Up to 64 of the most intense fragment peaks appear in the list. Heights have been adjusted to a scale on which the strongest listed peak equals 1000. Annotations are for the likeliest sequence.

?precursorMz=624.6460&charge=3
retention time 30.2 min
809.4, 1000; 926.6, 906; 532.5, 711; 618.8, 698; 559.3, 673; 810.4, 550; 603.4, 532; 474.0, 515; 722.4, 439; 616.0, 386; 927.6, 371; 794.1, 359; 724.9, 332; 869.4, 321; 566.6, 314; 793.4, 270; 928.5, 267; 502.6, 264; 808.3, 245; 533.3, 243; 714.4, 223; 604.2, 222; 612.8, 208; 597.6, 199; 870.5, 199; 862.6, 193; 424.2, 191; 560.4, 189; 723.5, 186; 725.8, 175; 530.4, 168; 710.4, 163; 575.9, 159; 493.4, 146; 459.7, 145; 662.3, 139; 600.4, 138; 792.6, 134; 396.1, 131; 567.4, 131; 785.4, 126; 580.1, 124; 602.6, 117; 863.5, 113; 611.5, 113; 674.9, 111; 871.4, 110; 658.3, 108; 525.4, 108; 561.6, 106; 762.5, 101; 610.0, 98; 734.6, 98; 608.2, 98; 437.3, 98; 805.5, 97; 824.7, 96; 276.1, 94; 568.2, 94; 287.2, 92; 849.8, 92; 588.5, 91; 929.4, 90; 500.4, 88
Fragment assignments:
mz,ion
276.1,y2 +TR
722.4,y6
869.4,y7 +F
926.6,y8 +G
532.5,y9(2+) +H
724.9,y13(2+)
793.4,y14(2+) +H
287.2,b3 +TGQ
424.2,b4 +H
710.4,b7 +TNA
809.4,b8 +V
474.0,b9(2+) +H
502.6,b10(2+) +G
575.9,b11(2+) +F
618.8,precursor-H2O(3+)
723.5,y6+i
810.4,b8+i
870.5,y7+i
927.6,y8+i
Likeliest peptide: TGQHTNAVHGFVSM[Oxidation]LTR
Conf.: high, 99%
Mods: oxidation on M14; Molecular formula: C79H126N26O25S; Explained intensity: 49%; Backbone bonds with an ion: 8 of 16; Order not fixed by the main ion series: T1-Q3, T5-A7, V12-L15, T16-R17

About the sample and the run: Organism of origin: Cutibacterium granulosum DSM 20700. Protease for the digest: trypsin. Spectra were acquired by CID fragmentation; the instrument was Orbitrap Fusion Lumos. Fragments were measured at unit resolution, so match them within 0.5 m/z.